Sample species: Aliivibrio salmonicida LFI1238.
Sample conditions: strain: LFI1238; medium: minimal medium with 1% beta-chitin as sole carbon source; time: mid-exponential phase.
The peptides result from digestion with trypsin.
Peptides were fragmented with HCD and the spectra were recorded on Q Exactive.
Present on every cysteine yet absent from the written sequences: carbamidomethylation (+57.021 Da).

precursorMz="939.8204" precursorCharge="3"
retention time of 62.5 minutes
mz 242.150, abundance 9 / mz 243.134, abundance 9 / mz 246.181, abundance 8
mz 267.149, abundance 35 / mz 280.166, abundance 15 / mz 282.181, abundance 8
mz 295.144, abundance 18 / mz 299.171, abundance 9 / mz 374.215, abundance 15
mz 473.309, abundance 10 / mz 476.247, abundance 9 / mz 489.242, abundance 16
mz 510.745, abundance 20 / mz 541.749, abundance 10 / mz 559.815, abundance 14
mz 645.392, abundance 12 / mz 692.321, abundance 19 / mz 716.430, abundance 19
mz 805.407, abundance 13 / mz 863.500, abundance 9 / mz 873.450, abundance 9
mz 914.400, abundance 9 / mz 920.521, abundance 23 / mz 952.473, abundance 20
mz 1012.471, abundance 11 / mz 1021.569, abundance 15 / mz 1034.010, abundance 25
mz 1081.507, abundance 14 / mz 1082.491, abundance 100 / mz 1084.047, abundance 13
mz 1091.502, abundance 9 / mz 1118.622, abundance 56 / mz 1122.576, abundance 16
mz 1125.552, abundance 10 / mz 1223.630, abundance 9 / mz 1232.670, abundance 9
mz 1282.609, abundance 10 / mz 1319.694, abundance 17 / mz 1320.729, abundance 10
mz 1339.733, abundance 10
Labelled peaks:
246.18,y2
267.15,a2
295.14,b2
299.17,int(ANL)
473.31,y4
559.82,y11 2+
645.39,y6
716.43,y7
863.50,y8
920.52,y9
1021.57,y10
1118.62,y11
1232.67,y12
1319.69,y13
Interpretation: FFPSIGFSIGNM[+15.9949]ALSNPTGFATANLVK
Posterior probability: 90%
Error: +6.6 ppm
Explained intensity: 38%
Bond coverage: 11 of 26
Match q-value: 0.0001
Protein: Outer membrane assembly protein (VSAL_I2229, B6EIY8)
Residues: 61-87
Observed mass: 2816.439 Da
Probable second peptide in the scan: VTAERNPEDLKWDAINVDVVAEATGLFLTDETAR (4+, m/z 940.48): y4 476.25, y6 692.32, y7 805.41, y8 952.47, b9 1012.47, y10 1122.58, b10 1125.55, y11 1223.63